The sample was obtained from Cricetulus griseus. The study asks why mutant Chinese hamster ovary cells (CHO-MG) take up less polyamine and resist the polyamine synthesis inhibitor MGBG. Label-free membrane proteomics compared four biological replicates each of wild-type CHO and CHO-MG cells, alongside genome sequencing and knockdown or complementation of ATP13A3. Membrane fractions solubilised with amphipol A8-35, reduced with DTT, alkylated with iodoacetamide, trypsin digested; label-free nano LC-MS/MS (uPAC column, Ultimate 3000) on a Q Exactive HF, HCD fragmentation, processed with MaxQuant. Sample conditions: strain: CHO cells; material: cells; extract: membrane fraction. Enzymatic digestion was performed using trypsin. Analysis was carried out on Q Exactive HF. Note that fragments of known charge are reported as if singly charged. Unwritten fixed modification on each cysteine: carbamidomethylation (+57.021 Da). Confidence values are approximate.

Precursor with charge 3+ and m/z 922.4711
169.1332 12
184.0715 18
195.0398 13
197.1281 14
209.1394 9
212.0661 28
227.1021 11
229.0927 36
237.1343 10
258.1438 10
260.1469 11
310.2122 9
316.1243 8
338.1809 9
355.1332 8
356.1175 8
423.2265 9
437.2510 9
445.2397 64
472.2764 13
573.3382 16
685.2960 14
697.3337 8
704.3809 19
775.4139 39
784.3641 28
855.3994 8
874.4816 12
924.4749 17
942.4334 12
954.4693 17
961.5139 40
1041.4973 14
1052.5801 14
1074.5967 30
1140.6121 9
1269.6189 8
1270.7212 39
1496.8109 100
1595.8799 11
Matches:
1. NNSGLSMESIHVPEPVISVAMKPSNK 99%
Modifications: none | Formula: C118H197N33O39S2 | Monoisotopic mass: 2764.3888 Da | Matched intensity: 73% | Cleavages seen: 12 of 25 | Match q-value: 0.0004 | From protein: Elongation factor G, mitochondrial (Gfm1, G3I518) | Residues: 435-460 | Order taken from the database: G4-H11, P13-E14, P15-V16, P23-K26
Marked peaks: 445.2397 (y4) | 573.3382 (y5) | 704.3809 (y6) | 775.4139 (y7) | 874.4816 (y8) | 961.5139 (y9) | 1074.5967 (y10) | 1270.7212 (y12) | 1496.8109 (y14) | 1595.8799 (y15) | 229.0927 (b2) | 316.1243 (b3) | 212.0661 (b2-17) | 355.1332 (b4-18) | 356.1175 (b4-17) | 169.1332 (int VP-28) | 197.1281 (int VP) | 209.1394 (int HV-28) | 227.1021 (int PE) | 237.1343 (int HV) | 258.1438 (int SGL) | 310.2122 (int PVI) | 338.1809 (int SIH) | 423.2265 (int VPEP) | 437.2510 (int SIHV)